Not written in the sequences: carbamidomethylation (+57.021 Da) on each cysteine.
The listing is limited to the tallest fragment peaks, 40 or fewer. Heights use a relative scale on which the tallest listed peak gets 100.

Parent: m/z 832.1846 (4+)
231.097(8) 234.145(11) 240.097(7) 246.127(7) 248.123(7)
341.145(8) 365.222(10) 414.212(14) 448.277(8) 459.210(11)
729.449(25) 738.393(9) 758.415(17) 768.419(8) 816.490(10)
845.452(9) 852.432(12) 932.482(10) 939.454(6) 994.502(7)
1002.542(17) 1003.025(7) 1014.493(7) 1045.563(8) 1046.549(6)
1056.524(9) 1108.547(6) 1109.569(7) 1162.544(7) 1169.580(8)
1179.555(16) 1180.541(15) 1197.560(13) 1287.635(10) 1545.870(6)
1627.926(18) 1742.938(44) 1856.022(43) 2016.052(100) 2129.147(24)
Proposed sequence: IYHPNINSNGSICLDILRDQWSPALTISK
Assignment confidence: almost certain
Modified residues: only the fixed ones
Molecular formula: C147H233N41O45S
Theoretical neutral mass: 3324.6925 Da
Precursor error: +5.0 ppm
Cleavages seen: 13 of 28
Taxon: Sordaria macrospora
Measured neutral mass: 3324.709 Da
Peak labels:
231.097(8) [unassigned] 234.145(11) [y2] 240.097(7) [unassigned] 246.127(7) [unassigned] 248.123(7) [unassigned]
341.145(8) [unassigned] 365.222(10) [y7^2] 414.212(14) [b3] 448.277(8) [y4] 459.210(11) [unassigned]
729.449(25) [y7] 738.393(9) [b6] 758.415(17) [unassigned] 768.419(8) [unassigned] 816.490(10) [y8]
845.452(9) [unassigned] 852.432(12) [b7] 932.482(10) [unassigned] 939.454(6) [b8] 994.502(7) [unassigned]
1002.542(17) [unassigned] 1003.025(7) [unassigned] 1014.493(7) [unassigned] 1045.563(8) [unassigned] 1046.549(6) [unassigned]
1056.524(9) [unassigned] 1108.547(6) [unassigned] 1109.569(7) [unassigned] 1162.544(7) [unassigned] 1169.580(8) [unassigned]
1179.555(16) [b11-18] 1180.541(15) [b11-17] 1197.560(13) [b11] 1287.635(10) [unassigned] 1545.870(6) [unassigned]
1627.926(18) [y14] 1742.938(44) [y15] 1856.022(43) [y16] 2016.052(100) [y17] 2129.147(24) [y18]
Likely also present: IITHPNFNGNTLDNDIM(ox)LIKLSSPATLNSR, 4+, precursor 832.18. Ions: y7 758.42, y9 932.48, b9 994.50, y10 1045.56, b10 1108.55

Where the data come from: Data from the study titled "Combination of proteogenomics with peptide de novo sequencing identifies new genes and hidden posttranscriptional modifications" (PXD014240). Organism: Sordaria macrospora. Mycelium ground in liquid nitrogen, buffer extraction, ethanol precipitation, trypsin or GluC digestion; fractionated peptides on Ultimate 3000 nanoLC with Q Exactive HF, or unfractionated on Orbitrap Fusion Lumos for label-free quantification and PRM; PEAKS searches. Conditions of this sample: strain: R19027 (wild type); genotype: wild type; genome: PRJNA391581; material: mycelium; time: 7 days; medium: BMM liquid medium; method: trypsin digestion, pH 8. The enzyme used for digestion was trypsin.